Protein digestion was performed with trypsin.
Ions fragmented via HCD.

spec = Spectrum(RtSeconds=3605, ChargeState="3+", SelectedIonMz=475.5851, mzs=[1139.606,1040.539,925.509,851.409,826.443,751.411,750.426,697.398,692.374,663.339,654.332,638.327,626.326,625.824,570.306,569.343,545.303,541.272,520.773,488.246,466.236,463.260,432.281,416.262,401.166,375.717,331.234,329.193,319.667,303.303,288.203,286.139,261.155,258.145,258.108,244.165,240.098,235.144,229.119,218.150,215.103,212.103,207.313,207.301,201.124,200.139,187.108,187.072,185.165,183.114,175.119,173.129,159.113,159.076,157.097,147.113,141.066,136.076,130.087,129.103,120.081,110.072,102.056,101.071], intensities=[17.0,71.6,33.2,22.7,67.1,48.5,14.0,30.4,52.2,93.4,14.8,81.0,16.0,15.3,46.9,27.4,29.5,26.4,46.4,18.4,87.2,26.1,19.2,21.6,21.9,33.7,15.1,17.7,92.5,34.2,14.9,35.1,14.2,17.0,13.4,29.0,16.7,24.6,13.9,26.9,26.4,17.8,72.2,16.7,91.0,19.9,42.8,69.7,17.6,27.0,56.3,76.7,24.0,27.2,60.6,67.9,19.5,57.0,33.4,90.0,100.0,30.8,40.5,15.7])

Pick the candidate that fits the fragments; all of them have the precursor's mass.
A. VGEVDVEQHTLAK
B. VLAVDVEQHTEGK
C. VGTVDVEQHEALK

It is A, VGEVDVEQHTLAK. Matching b and y ions: 16 for A, 2 for B and 5 for C.

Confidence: confident
Assignments: imm(Q) at 101.071, imm(E) at 102.056, imm(H) at 110.072, a2 at 129.103, y1-NH3 at 130.087, y1 at 147.113, b2 at 157.097, int GE-CO at 159.076, int GE at 187.072, int VD-CO at 187.108, y2-H2O at 200.139, y2-NH3 at 201.124, int VD at 215.103, y2 at 218.150, int EV at 229.119, int EQ-H2O at 240.098, int EQ at 258.108, a3 at 258.145, b3 at 286.139, y3 at 331.234, int GEVD at 401.166, y4 at 432.281, y8++ at 463.260, y9++ at 520.773, y5 at 569.343, y10++ at 570.306, y11-H2O++ at 625.824, y11-H2O++ iso1 at 626.326, y12-H2O++ at 654.332, y12++ at 663.339, y6 at 697.398, y7 at 826.443, y8 at 925.509, y9 at 1040.539, y10 at 1139.606